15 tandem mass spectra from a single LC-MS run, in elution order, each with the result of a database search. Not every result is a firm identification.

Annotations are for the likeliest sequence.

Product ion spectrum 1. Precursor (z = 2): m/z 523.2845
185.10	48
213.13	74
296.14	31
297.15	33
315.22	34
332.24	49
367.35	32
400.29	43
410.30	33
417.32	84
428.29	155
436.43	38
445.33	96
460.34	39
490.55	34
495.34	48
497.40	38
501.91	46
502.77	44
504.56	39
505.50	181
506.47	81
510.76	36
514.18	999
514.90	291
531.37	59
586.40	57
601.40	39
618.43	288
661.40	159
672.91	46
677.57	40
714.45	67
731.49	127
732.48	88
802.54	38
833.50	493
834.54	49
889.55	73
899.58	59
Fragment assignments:
m/z 297.15: b4-H2O
m/z 332.24: y3
m/z 400.29: a5
m/z 410.30: b5-H2O
m/z 428.29: b5
m/z 445.33: y9++
m/z 460.34: y4
m/z 497.40: b6-H2O
m/z 514.18: precursor-H2O++
m/z 531.37: y5
m/z 586.40: b7
m/z 601.40: y6-NH3
m/z 618.43: y6
m/z 731.49: y7
m/z 802.54: y8
m/z 889.55: y9
m/z 899.58: b10
Suggested sequence: GVSAISAQGQK (secure, 99%)
PTMs: none; Bond coverage: 8 of 10; Residues the ladder does not order: G1-V2, G9-Q10

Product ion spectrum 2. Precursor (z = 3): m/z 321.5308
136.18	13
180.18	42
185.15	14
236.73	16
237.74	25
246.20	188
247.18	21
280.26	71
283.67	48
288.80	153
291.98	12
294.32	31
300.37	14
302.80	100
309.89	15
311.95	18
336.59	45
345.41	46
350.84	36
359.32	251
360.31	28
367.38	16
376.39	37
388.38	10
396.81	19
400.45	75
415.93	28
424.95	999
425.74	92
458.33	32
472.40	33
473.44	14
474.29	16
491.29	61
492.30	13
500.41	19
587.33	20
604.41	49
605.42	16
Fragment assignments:
m/z 180.18: y3++
m/z 246.20: y2
m/z 302.80: b5++
m/z 359.32: y3
m/z 360.31: y3 13C
m/z 400.45: y7++
m/z 472.40: y4
m/z 473.44: y4 13C
m/z 491.29: b4
m/z 492.30: b4 13C
m/z 604.41: b5
m/z 605.42: b5 13C
Suggested sequence: YKAQLLAR (uncertain, 50%); alternatively YKAQILAR (uncertain, 50%)
These differ only by I and L, which have the same mass.

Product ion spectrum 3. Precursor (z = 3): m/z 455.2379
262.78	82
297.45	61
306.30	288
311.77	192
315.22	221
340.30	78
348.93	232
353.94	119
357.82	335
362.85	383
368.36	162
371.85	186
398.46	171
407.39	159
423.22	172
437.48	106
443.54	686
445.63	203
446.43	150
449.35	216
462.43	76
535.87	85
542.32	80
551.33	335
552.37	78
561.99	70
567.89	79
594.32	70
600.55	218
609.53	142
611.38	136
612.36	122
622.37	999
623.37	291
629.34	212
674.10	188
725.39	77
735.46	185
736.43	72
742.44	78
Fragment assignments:
m/z 306.30: b5-H2O++
m/z 311.77: y5++
m/z 315.22: b5++
m/z 362.85: b6-H2O++
m/z 368.36: y6++
m/z 371.85: b6++
m/z 398.46: b7-H2O++
m/z 407.39: b7++
m/z 423.22: y3
m/z 449.35: precursor-H2O+++
m/z 462.43: b8-H2O++
m/z 535.87: b9-H2O++
m/z 542.32: b4
m/z 551.33: y4
m/z 552.37: y4 13C
m/z 600.55: b10-H2O++
m/z 609.53: b10++ or y10-H2O++
m/z 611.38: b5-H2O
m/z 622.37: y5
m/z 623.37: y5 13C
m/z 629.34: b5
m/z 725.39: b6-NH3
m/z 735.46: y6
m/z 736.43: y6 13C
m/z 742.44: b6
Suggested sequence: QRQESIAQFEK (secure, 99%)
PTMs: none; Bond coverage: 5 of 10; Residues the ladder does not order: Q1-E4, F9-K11

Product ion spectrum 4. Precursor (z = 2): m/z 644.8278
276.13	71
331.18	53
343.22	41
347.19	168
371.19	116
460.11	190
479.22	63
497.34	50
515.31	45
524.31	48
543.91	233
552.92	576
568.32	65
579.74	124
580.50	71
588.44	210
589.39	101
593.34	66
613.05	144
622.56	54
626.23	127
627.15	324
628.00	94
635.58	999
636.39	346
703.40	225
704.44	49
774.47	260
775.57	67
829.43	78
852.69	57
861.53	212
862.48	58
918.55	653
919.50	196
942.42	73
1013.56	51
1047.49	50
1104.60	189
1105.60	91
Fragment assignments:
m/z 276.13: y2
m/z 343.22: a4
m/z 347.19: y3
m/z 371.19: b4
m/z 497.34: b6-H2O
m/z 515.31: b6
m/z 524.31: y10++
m/z 543.91: y11-H2O++
m/z 552.92: y11++
m/z 568.32: b7-H2O
m/z 588.44: y12++
m/z 589.39: y5
m/z 635.58: precursor-H2O++
m/z 703.40: y6
m/z 704.44: y6 13C
m/z 774.47: y7
m/z 775.57: y7 13C
m/z 829.43: b9
m/z 861.53: y8
m/z 862.48: y8 13C
m/z 918.55: y9
m/z 919.50: y9 13C
m/z 942.42: b10
m/z 1013.56: b11
m/z 1047.49: y10
m/z 1104.60: y11
m/z 1105.60: y11 13C
Suggested sequence: LAGEGSANELATR (secure, 99%)
PTMs: none; Bond coverage: 11 of 12; Residues the ladder does not order: T12-R13

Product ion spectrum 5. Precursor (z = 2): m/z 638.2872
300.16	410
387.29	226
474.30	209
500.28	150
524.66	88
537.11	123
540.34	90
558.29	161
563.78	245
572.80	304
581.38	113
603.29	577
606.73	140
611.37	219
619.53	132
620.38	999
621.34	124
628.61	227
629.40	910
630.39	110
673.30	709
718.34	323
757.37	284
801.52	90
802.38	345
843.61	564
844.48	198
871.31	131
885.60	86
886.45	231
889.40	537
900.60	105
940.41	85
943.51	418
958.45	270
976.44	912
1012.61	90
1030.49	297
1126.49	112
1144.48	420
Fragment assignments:
m/z 300.16: y3
m/z 387.29: y4
m/z 474.30: y5
m/z 540.34: b7-H2O
m/z 558.29: b7
m/z 603.29: y6
m/z 629.40: precursor-H2O++
m/z 673.30: b8
m/z 718.34: y7
m/z 802.38: b9
m/z 871.31: b10-H2O
m/z 886.45: y9
m/z 889.40: b10
m/z 943.51: y10
m/z 958.45: b11-H2O
m/z 976.44: b11
m/z 1030.49: y11
m/z 1126.49: b13-H2O
m/z 1144.48: b13
Suggested sequence: SSASGPADESSPAI (secure, 99%)
PTMs: none; Bond coverage: 9 of 13; Residues the ladder does not order: S1-A3, P6-A7, P12-A13

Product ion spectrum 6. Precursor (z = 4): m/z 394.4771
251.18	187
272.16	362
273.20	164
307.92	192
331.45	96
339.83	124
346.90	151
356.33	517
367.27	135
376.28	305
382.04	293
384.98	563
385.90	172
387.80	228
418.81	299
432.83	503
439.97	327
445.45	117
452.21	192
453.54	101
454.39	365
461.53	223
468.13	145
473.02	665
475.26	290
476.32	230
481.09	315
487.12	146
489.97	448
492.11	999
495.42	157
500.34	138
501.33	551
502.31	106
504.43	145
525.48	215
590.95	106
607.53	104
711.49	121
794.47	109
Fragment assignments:
m/z 251.18: y4++
m/z 307.92: y5++ or y8+++
m/z 356.33: y6++
m/z 367.27: b8-H2O++ or a4
m/z 376.28: b8++
m/z 432.83: b9++
m/z 439.97: y12+++
m/z 461.53: y8++
m/z 473.02: y13+++
m/z 481.09: b10++ or y9-H2O++
m/z 489.97: y9++
m/z 492.11: y14+++
m/z 501.33: y4
m/z 502.31: y4 13C
m/z 525.48: y10++
m/z 590.95: y11++
m/z 711.49: y6
Suggested sequence: TGVHMAGPIPLPTKR (secure, 99%)
PTMs: none; Bond coverage: 10 of 14; Residues the ladder does not order: P10-L11, P12-R15

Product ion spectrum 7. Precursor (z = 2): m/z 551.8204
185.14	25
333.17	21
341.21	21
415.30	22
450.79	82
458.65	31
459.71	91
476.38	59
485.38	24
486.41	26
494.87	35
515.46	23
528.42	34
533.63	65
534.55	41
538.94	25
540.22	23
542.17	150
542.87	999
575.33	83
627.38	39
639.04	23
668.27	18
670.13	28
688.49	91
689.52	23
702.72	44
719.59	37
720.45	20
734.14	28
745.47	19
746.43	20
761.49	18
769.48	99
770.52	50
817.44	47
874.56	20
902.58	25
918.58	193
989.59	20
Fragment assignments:
m/z 185.14: b2
m/z 415.30: b4
m/z 450.79: y8-H2O++
m/z 459.71: y8++
m/z 476.38: y4
m/z 528.42: b5
m/z 542.87: precursor-H2O++
m/z 575.33: y5
m/z 627.38: b6
m/z 688.49: y6
m/z 689.52: y6 13C
m/z 817.44: y7
m/z 918.58: y8
m/z 989.59: y9
Suggested sequence: IATELVEVTK (secure, 99%)
PTMs: none; Bond coverage: 6 of 9; Residues the ladder does not order: E7-K10

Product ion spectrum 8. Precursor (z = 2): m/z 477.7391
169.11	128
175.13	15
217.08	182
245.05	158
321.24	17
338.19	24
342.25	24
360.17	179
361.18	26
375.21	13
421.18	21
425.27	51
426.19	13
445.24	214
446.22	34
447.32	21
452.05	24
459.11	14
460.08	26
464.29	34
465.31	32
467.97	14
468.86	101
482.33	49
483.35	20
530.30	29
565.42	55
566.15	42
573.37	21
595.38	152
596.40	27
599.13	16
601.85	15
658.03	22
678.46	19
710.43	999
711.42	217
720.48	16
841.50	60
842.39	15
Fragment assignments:
m/z 175.13: y1
m/z 217.08: a2
m/z 245.05: b2
m/z 338.19: y2
m/z 342.25: b3-H2O
m/z 360.17: b3
m/z 361.18: b3 13C
m/z 421.18: y7++
m/z 425.27: y3
m/z 426.19: y3 13C
m/z 445.24: a4
m/z 464.29: y4-H2O
m/z 468.86: precursor-H2O++
m/z 482.33: y4
m/z 483.35: y4 13C
m/z 530.30: b5
m/z 595.38: y5
m/z 596.40: y5 13C
m/z 710.43: y6
m/z 711.42: y6 13C
m/z 841.50: y7
m/z 842.39: y7 13C
Suggested sequence: LMDIGSYR (secure, 99%)
PTMs: none; Bond coverage: 7 of 7; Residues the ladder does not order: none

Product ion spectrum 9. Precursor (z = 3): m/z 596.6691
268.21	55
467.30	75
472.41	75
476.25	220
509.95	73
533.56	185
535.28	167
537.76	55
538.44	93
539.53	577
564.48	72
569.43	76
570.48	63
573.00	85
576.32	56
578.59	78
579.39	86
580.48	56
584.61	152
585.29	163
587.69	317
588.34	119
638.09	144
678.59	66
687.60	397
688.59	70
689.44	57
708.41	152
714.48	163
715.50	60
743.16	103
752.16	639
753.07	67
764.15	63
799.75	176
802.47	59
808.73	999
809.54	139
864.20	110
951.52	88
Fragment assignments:
m/z 268.21: b3-H2O
m/z 472.41: y8++
m/z 537.76: b10++
m/z 539.53: y14+++
m/z 564.48: y10++
m/z 573.00: y15+++
m/z 638.09: y11++
m/z 678.59: y12-H2O++
m/z 687.60: y12++
m/z 714.48: y6
m/z 715.50: y6 13C
m/z 752.16: y13++
m/z 808.73: y14++
Suggested sequence: ATLEVM(ox)LATKPTEVIR (probable, 90%)
PTMs: oxidation on M6; Bond coverage: 8 of 15; Residues the ladder does not order: L7-A8, T9-K10, P11-R16

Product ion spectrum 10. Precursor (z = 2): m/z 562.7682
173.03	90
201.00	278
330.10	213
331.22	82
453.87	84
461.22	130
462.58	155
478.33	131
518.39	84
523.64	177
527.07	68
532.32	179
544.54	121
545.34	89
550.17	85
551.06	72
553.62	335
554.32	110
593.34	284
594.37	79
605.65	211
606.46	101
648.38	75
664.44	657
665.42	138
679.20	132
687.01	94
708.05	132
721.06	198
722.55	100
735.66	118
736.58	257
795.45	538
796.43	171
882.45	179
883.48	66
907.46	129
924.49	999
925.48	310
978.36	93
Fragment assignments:
m/z 173.03: a2
m/z 201.00: b2
m/z 330.10: b3
m/z 453.87: y8-H2O++
m/z 461.22: b4
m/z 478.33: y4
m/z 518.39: y9-H2O++
m/z 532.32: b5
m/z 553.62: precursor-H2O++
m/z 593.34: y5
m/z 594.37: y5 13C
m/z 664.44: y6
m/z 665.42: y6 13C
m/z 795.45: y7
m/z 796.43: y7 13C
m/z 907.46: b8
m/z 924.49: y8
m/z 925.48: y8 13C
m/z 978.36: b9
Suggested sequence: AEEMADFLAK (secure, 99%)
PTMs: none; Bond coverage: 7 of 9; Residues the ladder does not order: A1-E2, F7-L8

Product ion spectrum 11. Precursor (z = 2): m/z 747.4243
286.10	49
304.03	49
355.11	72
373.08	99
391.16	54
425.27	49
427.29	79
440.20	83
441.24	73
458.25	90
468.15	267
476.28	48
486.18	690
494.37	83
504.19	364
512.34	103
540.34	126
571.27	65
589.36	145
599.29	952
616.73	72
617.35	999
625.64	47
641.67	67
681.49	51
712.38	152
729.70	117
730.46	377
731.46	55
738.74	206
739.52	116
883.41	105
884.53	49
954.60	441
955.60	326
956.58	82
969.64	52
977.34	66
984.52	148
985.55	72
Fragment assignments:
m/z 286.10: y2-NH3
m/z 512.34: a5
m/z 540.34: b5
m/z 641.67: y12++
m/z 712.38: y7-NH3
m/z 729.70: y7
m/z 738.74: precursor-H2O++
m/z 954.60: y9
m/z 955.60: y9 13C
Suggested sequence: IVVDIPQGLNAAQR (probable, 90%)
PTMs: none; Bond coverage: 3 of 13; Residues the ladder does not order: I1-V2, V3-I5, P6-Q7, G8-R14

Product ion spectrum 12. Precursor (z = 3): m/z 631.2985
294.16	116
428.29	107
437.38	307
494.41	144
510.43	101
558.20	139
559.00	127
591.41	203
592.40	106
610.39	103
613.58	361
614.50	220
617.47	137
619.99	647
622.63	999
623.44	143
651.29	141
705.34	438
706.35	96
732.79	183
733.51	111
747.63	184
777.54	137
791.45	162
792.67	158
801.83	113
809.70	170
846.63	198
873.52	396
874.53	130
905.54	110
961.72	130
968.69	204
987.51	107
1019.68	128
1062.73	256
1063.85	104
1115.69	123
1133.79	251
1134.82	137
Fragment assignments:
m/z 428.29: b4
m/z 437.38: y8++
m/z 494.41: y9++
m/z 510.43: b8++
m/z 591.41: y5 or b5
m/z 651.29: y11++ or b11++
m/z 705.34: y6
m/z 706.35: y6 13C
m/z 732.79: y12++
m/z 777.54: b6
m/z 873.52: y8 or b15++
m/z 905.54: b7
m/z 987.51: y9
m/z 1019.68: b8
m/z 1115.69: y10
Suggested sequence: WAGIYWQNPANNWGSK (probable, 90%)
PTMs: none; Bond coverage: 5 of 15; Residues the ladder does not order: W1-I4, Y5-W6, P9-A10, N11-K16

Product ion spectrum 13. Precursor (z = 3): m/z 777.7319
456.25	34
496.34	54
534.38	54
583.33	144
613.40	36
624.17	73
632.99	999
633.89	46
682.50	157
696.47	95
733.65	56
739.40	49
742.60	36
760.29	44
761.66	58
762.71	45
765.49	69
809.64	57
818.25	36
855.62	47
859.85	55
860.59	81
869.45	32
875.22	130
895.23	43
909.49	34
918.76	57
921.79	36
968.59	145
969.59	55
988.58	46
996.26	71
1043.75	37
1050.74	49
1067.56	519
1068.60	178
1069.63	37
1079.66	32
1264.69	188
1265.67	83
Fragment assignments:
m/z 534.38: b10++
m/z 583.33: y5
m/z 613.40: b6
m/z 632.99: y11++
m/z 682.50: y12++
m/z 696.47: y6
m/z 855.62: b8
m/z 875.22: b16++
m/z 918.76: b17++
m/z 968.59: b9
m/z 969.59: b9 13C
m/z 1043.75: b19++
m/z 1067.56: b10
m/z 1068.60: b10 13C
m/z 1264.69: y11
m/z 1265.67: y11 13C
Suggested sequence: VADDLVNQLVPDNELLSSYAR (probable, 90%)
PTMs: none; Bond coverage: 8 of 20; Residues the ladder does not order: V1-V6, N7-Q8, P11-L15, S18-Y19, A20-R21

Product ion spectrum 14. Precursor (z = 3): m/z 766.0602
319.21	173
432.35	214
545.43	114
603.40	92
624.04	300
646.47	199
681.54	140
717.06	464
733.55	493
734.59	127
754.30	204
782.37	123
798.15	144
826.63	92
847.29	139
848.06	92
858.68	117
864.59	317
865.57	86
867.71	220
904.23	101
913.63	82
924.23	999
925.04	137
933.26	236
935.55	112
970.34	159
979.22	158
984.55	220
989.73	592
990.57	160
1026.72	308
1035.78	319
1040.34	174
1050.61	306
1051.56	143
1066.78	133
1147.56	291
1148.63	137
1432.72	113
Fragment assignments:
m/z 319.21: y3
m/z 432.35: y4
m/z 545.43: y5
m/z 624.04: b11++
m/z 646.47: y6
m/z 681.54: b12++
m/z 717.06: b13++
m/z 733.55: y7
m/z 734.59: y7 13C
m/z 782.37: b14++
m/z 864.59: y8
m/z 865.57: y8 13C
m/z 867.71: b16-H2O++
m/z 913.63: y17-H2O++
m/z 924.23: b17-H2O++
m/z 933.26: b17++
m/z 935.55: y9
m/z 979.22: y18++
m/z 984.55: b9
m/z 989.73: b18++
m/z 1026.72: y19-H2O++
m/z 1035.78: y19++
m/z 1040.34: b19++
m/z 1050.61: y10
m/z 1051.56: y10 13C
m/z 1066.78: b20-H2O++
m/z 1147.56: b10
m/z 1148.63: b10 13C
m/z 1432.72: b13
Suggested sequence: ILIIDDDADYVDAMSTLLTAK (secure, 99%)
PTMs: none; Bond coverage: 13 of 20; Residues the ladder does not order: I4-D9, A20-K21

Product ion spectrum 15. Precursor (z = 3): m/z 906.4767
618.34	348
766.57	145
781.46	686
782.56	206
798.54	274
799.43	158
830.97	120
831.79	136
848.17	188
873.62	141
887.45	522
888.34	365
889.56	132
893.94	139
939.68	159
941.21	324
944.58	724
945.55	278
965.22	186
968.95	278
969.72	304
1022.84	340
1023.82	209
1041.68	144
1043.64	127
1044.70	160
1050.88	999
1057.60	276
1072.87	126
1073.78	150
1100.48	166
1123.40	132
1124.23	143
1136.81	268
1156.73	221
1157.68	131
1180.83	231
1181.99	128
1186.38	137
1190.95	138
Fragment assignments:
m/z 618.34: b5
m/z 766.57: b14++
m/z 781.46: y7
m/z 782.56: y7 13C
m/z 798.54: b7-H2O
m/z 799.43: b7-H2O 13C
m/z 830.97: b15++
m/z 887.45: b8 or b16++
m/z 944.58: y8
m/z 945.55: y8 13C
m/z 968.95: b17++
m/z 1043.64: a10
m/z 1050.88: y19++
m/z 1057.60: y9
m/z 1100.48: y20++
m/z 1156.73: a11
Suggested sequence: ELLYVPTASPISIFEIYPSGYVMK (probable, 90%)
PTMs: none; Bond coverage: 6 of 23; Residues the ladder does not order: E1-Y4, P6-F14, P18-K24

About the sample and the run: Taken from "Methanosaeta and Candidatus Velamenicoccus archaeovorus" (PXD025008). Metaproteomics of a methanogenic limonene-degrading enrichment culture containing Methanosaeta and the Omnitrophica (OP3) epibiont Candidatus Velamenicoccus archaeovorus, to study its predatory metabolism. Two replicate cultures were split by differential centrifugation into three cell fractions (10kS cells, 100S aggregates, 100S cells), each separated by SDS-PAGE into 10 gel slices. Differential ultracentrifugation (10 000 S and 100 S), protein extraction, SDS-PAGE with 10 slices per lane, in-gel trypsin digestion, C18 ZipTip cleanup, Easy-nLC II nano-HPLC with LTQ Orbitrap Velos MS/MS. The sample: run type: fraction series; organism: Methanosaeta and Candidatus Velamenicoccus archaeovorus (enrichment culture); material: cells; medium: methanogenic medium with limonene as carbon source; fraction: gel slice 10. Peptides were generated by digestion with trypsin. MS instrument: LTQ Orbitrap Velos | fragmentation: CID. Fragment m/z values are accurate only to about 0.5.